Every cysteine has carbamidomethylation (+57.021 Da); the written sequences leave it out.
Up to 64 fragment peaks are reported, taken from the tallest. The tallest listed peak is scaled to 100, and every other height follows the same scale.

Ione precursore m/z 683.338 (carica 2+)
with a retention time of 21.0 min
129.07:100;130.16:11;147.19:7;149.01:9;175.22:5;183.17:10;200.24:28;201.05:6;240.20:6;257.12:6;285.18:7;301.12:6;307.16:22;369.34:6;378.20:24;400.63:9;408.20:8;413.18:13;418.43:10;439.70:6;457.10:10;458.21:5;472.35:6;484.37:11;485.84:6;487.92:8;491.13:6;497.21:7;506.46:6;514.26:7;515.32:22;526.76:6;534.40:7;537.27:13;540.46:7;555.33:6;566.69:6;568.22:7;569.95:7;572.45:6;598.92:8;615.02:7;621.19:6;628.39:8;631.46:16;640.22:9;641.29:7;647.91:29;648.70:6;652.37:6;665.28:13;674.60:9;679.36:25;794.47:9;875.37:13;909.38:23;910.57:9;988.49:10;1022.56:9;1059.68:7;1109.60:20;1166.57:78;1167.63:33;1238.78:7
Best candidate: AKGSLDDTSIACK [99%]
Modifications: only the fixed ones; Backbone bonds with an ion: 11 of 12; Precursor neutral mass: 1364.661 Da
Fragment ions:
129.07:100 [y1-H2O];130.16:11 [?];147.19:7 [y1];149.01:9 [?];175.22:5 [?];183.17:10 [b2-NH3];200.24:28 [b2];201.05:6 [?];240.20:6 [b3-NH3];257.12:6 [b3];285.18:7 [?];301.12:6 [?];307.16:22 [y2];369.34:6 [?];378.20:24 [y3];400.63:9 [?];408.20:8 [?];413.18:13 [?];418.43:10 [?];439.70:6 [?];457.10:10 [?];458.21:5 [?];472.35:6 [?];484.37:11 [?];485.84:6 [?];487.92:8 [?];491.13:6 [?];497.21:7 [?];506.46:6 [?];514.26:7 [?];515.32:22 [?];526.76:6 [?];534.40:7 [?];537.27:13 [?];540.46:7 [?];555.33:6 [?];566.69:6 [?];568.22:7 [?];569.95:7 [?];572.45:6 [b6];598.92:8 [?];615.02:7 [?];621.19:6 [?];628.39:8 [?];631.46:16 [?];640.22:9 [?];641.29:7 [?];647.91:29 [y12 2+];648.70:6 [?];652.37:6 [?];665.28:13 [?];674.60:9 [parent-H2O 2+];679.36:25 [y6];794.47:9 [y7];875.37:13 [b9];909.38:23 [y8];910.57:9 [y8 isotope];988.49:10 [b10];1022.56:9 [y9];1059.68:7 [b11];1109.60:20 [y10];1166.57:78 [y11];1167.63:33 [y11 isotope];1238.78:7 [?]

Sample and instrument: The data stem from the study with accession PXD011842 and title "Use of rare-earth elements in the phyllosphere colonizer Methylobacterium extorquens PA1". Taxon: Methylorubrum extorquens PA1. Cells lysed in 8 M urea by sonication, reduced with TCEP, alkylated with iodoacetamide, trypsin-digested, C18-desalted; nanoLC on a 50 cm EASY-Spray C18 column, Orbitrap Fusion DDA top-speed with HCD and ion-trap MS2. Conditions of this sample: strain: PA1; material: bacterial cells. The proteins had been digested by trypsin. Peptides were fragmented with HCD and the spectra were recorded on Orbitrap Fusion. MS2 resolution: low (0.5 m/z tolerance).